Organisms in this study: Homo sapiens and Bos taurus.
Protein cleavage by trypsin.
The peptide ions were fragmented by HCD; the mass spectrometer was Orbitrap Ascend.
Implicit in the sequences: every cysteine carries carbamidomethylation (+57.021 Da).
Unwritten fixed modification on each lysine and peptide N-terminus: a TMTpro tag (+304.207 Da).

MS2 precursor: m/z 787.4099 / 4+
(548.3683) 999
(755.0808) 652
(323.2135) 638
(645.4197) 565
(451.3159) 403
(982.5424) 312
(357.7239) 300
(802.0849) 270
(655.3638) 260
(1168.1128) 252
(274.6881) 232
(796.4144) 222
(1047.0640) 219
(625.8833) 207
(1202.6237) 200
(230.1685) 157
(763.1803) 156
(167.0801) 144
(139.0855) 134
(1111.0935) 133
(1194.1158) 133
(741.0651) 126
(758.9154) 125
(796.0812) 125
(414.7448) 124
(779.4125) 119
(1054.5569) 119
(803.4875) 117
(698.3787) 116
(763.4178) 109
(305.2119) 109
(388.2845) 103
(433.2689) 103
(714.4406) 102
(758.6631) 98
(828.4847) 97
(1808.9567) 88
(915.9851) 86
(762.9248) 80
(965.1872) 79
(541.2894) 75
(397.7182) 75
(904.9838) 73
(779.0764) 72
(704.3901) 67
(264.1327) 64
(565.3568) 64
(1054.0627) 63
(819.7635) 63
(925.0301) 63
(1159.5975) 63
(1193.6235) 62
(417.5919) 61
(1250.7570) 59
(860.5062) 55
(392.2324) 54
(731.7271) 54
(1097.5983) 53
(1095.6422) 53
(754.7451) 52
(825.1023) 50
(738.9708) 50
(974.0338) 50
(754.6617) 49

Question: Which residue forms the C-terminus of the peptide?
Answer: Lysine [K].

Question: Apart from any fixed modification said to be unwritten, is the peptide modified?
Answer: Yes, the peptide bears phosphorylation on S15.

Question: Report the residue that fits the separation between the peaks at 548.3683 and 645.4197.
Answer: Gap of 97.0514 observed, consistent with residue mass 97.0528 for proline (P).

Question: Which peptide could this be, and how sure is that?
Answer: RLKEDILENEDEQNS(ph)PPK
Confidence in the match: 99%

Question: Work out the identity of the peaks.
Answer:
451.3159	y(1)+
548.3683	y(2)+
274.6881	y(2)++
645.4197	y(3)+
323.2135	y(3)++
1250.7570	b(5)+
625.8833	b(5)++
417.5919	b(5)+++
738.9708	b(7)++
803.4875	b(8)++
860.5062	b(9)++
925.0301	b(10)++
982.5424	b(11)++
655.3638	b(11)+++
1047.0640	b(12)++
698.3787	b(12)+++
1111.0935	b(13)++
741.0651	b(13)+++
1168.1128	b(14)++
779.0764	b(14)+++
714.4406	y(4)-H3PO4+
357.7239	y(4)-H3PO4++
828.4847	y(5)-H3PO4+
414.7448	y(5)-H3PO4++
974.0338	b(11)-NH3++
1159.5975	b(14)-NH3++
1202.6237	b(15)-H3PO4++
762.9248	precursor-H3PO4++++
305.2119	whole tag
763.1803	precursor-H3PO4++++ M+1
779.4125	b(14)+++ M+1